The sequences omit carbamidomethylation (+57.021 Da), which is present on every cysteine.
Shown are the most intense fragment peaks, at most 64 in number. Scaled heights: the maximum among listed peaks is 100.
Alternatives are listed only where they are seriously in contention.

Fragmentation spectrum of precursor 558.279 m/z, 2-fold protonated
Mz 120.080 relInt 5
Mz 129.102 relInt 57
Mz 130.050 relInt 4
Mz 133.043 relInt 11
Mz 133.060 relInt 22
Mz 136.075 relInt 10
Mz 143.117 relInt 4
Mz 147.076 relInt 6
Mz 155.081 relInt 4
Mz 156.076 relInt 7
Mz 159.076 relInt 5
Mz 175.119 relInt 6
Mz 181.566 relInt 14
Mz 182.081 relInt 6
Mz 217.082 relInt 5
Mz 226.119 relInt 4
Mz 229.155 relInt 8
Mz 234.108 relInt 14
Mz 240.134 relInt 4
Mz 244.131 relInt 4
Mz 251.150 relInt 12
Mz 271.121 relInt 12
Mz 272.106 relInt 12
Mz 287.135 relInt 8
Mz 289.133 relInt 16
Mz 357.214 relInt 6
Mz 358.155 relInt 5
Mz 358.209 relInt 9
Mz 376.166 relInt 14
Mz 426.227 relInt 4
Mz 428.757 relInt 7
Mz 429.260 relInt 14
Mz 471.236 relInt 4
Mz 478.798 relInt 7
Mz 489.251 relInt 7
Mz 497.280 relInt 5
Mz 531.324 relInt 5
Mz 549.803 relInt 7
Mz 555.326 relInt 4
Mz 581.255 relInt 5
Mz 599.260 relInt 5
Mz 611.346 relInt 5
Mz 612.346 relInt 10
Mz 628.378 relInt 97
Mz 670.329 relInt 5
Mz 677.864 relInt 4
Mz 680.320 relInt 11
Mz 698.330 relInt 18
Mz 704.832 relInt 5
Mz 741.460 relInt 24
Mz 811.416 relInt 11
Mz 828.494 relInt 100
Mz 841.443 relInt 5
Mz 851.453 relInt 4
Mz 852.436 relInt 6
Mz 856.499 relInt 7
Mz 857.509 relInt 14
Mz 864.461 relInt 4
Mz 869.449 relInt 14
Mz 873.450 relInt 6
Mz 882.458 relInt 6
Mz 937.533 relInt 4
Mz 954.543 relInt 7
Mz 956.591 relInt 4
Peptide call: LHSCTVIATN - 0.99
Mods: only the fixed ones | Chemical formula: C46H78N14O16S | Calculated monoisotopic mass: 1114.5441 Da | Backbone bonds with an ion: 6 of 9 | Neutral mass: 1114.543 Da | Peptide ends: one end was not made by the enzyme
What each peak is: y1 (133.060); b6 (698.330); y2 (234.108); b2 (251.150); b7 (811.416); Imm-C(cam) (133.043); b6-18 (680.320); y3-18 (287.135); b8 (882.458); b5 (599.260); y2-17 (217.082); b5-18 (581.255)

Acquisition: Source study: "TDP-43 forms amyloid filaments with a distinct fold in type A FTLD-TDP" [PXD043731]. Sample source (organism): Homo sapiens. The digesting enzyme was chymotrypsin. Precursors were fragmented using HCD; instrument: Orbitrap Eclipse.